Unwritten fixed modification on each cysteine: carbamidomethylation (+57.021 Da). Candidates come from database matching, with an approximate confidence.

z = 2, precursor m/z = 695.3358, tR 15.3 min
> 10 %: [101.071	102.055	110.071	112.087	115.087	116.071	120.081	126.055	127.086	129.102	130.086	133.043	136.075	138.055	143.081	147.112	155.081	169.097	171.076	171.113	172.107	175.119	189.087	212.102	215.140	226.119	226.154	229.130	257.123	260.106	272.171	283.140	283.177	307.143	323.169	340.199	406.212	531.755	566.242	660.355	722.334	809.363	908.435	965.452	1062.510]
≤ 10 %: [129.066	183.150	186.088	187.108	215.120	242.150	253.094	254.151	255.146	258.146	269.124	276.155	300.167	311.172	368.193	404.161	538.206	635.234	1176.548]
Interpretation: AAAGGPGVSGVCVCK 99%
Formula: C56H96N18O19S2
Precursor mass error: +2.2 ppm
Observed mass: 1388.657 Da
Residues the ladder does not order: G10-V11
Interpreted peaks:
115.087	a2
129.102	y1-H2O
130.086	y1-NH3
133.043	immonium C(cam)
143.081	b2
147.112	y1
186.088	int AGG
212.102	int GGP
254.151	int PGV
257.123	int AAGG
269.124	int GGPG
283.140	int AGGP
307.143	y2
311.172	int GPGV
404.161	int SGVC
406.212	y3
531.755	y10^2
566.242	y4
722.334	y6
809.363	y7
908.435	y8
965.452	y9
1062.510	y10
1176.548	y12

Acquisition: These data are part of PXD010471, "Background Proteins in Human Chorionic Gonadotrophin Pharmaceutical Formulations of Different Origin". Species: Homo sapiens. Enzyme used for proteolysis: trypsin. Fragment spectra were generated by HCD and measured on Q Exactive.